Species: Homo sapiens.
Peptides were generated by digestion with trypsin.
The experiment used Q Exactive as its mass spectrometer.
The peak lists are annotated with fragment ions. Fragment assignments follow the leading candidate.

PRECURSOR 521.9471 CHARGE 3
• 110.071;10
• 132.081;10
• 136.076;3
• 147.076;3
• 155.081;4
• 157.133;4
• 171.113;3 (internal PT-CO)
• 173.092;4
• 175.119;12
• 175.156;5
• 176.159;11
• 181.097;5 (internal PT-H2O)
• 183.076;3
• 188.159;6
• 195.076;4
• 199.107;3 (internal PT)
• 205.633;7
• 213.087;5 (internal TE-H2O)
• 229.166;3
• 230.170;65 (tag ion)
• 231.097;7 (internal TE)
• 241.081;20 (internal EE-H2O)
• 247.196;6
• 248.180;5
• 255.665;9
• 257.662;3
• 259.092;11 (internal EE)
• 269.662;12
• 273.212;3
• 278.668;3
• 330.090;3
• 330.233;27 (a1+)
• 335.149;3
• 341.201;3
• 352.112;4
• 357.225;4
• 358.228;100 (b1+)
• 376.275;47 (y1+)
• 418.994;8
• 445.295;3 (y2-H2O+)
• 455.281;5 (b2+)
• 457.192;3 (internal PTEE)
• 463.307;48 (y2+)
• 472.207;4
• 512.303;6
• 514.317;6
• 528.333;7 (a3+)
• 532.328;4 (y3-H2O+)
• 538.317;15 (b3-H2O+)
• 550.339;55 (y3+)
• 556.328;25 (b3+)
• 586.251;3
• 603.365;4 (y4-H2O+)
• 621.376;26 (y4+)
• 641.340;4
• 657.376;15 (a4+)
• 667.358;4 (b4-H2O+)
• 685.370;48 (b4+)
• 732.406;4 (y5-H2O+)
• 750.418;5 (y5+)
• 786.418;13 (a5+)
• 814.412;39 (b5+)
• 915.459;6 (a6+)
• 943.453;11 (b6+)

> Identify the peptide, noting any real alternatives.
1. (+229.16)-QPTEEEASSK(+229.16) (prob. 99%)

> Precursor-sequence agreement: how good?
Error in ppm: +0.1 (calculated m/z 521.9471).